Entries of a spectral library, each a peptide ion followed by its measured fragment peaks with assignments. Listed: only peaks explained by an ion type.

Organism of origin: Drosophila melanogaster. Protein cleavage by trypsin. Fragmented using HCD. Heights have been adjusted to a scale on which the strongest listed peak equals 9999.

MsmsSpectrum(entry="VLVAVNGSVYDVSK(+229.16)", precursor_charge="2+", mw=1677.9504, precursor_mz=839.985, m_z=np.array([136.0760, 143.1182, 171.1132, 172.0723, 185.1653, 213.1602, 214.1192, 230.1706, 241.0936, 259.1045, 270.1819, 271.1407, 284.1976, 285.1563, 312.2289, 355.2715, 376.2766, 378.1665, 383.2661, 463.3090, 562.3779, 677.4045, 939.5359, 1026.5757, 1083.5901, 1197.6364, 1198.6383]), intensity=np.array([1089, 1172, 2207, 563, 5947, 9999, 521, 4636, 1011, 360, 2033, 498, 1930, 590, 4111, 926, 3103, 358, 1894, 4731, 3857, 2492, 904, 289, 1048, 1054, 1998]), ann=["immonium Y", "int(VA-CO)", "int(VA)", "int(NG)", "a2", "b2", "int(VN)", "whole tag", "int(NGS-H2O)", "int(NGS)", "int(VAV)", "int(VNG)", "int(LVA)", "int(AVN)", "b3", "a4", "y1", "int(VYD)", "b4", "y2", "y3", "y4", "y6", "y7", "y8", "y9", "b12-H2O"])
Est. probability: 99%

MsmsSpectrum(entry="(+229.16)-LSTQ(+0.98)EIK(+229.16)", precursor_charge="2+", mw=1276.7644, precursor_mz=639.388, m_z=np.array([230.1704, 315.2595, 343.2546, 376.2763, 412.2781, 430.2881, 489.3598, 531.3362, 618.4034, 630.3871, 660.3804, 747.4459, 761.4297, 789.4213, 848.4949, 902.5057, 935.5329]), intensity=np.array([9999, 1416, 1711, 2309, 309, 873, 955, 533, 791, 292, 663, 396, 557, 2172, 348, 588, 1621]), ann=["whole tag", "a1", "b1", "y1", "b2-H2O", "b2", "y2", "b3", "y3", "precursor-H2O 2+", "b4", "y4", "a5", "b5", "y5", "b6", "y6"])
Est. probability: 99%

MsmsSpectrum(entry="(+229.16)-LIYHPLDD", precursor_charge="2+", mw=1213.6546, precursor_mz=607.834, m_z=np.array([110.0717, 134.0451, 136.0759, 183.1494, 201.1236, 211.1445, 229.1185, 230.1705, 231.0615, 235.1192, 249.0721, 273.1349, 301.1296, 315.2592, 326.1712, 343.2541, 362.1564, 378.7342, 428.3433, 456.3384, 459.2088, 591.4076, 619.4023, 728.4661, 756.4608]), intensity=np.array([9169, 259, 1584, 7114, 465, 1310, 795, 4689, 177, 514, 682, 307, 452, 2881, 1011, 8105, 199, 192, 1764, 9999, 466, 2007, 6533, 1063, 640]), ann=["immonium H", "y1", "immonium Y", "int(PL-CO)", "int(LD-CO)", "int(PL)", "int(LD)", "whole tag", "y2-H2O", "int(HP)", "y2", "int(YH-CO)", "int(YH)", "a1", "int(PLD)", "b1", "y3", "b4 2+", "a2", "b2", "y4", "a3", "b3", "a4", "b4"])
Est. probability: 99%

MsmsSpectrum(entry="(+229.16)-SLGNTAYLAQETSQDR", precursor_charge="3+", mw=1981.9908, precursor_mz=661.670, m_z=np.array([101.0714, 112.0872, 136.0758, 158.0923, 175.1191, 203.1029, 213.0867, 230.1702, 231.0976, 317.2024, 430.2864, 487.3077, 573.3547, 601.3508, 606.2845, 674.4033, 684.3875, 702.3998, 735.3262, 755.4271, 773.4345, 863.3880, 934.4204, 936.4971]), intensity=np.array([981, 1048, 9999, 1815, 6703, 553, 853, 5229, 685, 1056, 1196, 2296, 936, 3213, 999, 1402, 1155, 2719, 897, 591, 2851, 701, 773, 1172]), ann=["immonium Q", "immonium R-NH3", "immonium Y", "y1-NH3", "y1", "int(ET-CO)", "int(ET-H2O)", "whole tag", "int(ET)", "b1", "b2", "b3", "a4", "b4", "y5", "a5", "b5-H2O", "b5", "y6", "b6-H2O", "b6", "y7", "y8", "b7"])
Est. probability: 99%

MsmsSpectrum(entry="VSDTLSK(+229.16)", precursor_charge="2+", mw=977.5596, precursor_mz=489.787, m_z=np.array([159.1129, 169.0972, 175.0715, 187.1079, 187.1442, 189.0871, 197.1286, 199.0714, 201.1234, 203.0664, 215.1391, 217.0821, 230.1703, 284.1242, 286.1033, 302.1344, 304.1139, 359.2493, 376.2757, 385.1719, 445.2977, 463.3076, 558.3809, 576.3920, 659.4286, 677.4399, 792.4670, 861.4879, 879.4979]), intensity=np.array([1963, 637, 513, 1212, 1507, 646, 309, 749, 152, 1328, 307, 1285, 3452, 592, 2632, 323, 1479, 143, 3274, 229, 317, 9999, 187, 2649, 185, 906, 411, 185, 283]), ann=["a2", "b2-H2O", "int(SD-CO)", "b2", "int(TL-CO)", "int(DT-CO)", "int(TL-H2O)", "int(DT-H2O)", "int(LS)", "int(SD)", "int(TL)", "int(DT)", "whole tag", "b3-H2O", "int(SDT-H2O)", "b3", "int(SDT)", "y1-NH3", "y1", "b4-H2O", "y2-H2O", "y2", "y3-H2O", "y3", "y4-H2O", "y4", "y5", "y6-H2O", "y6"])
Est. probability: 99%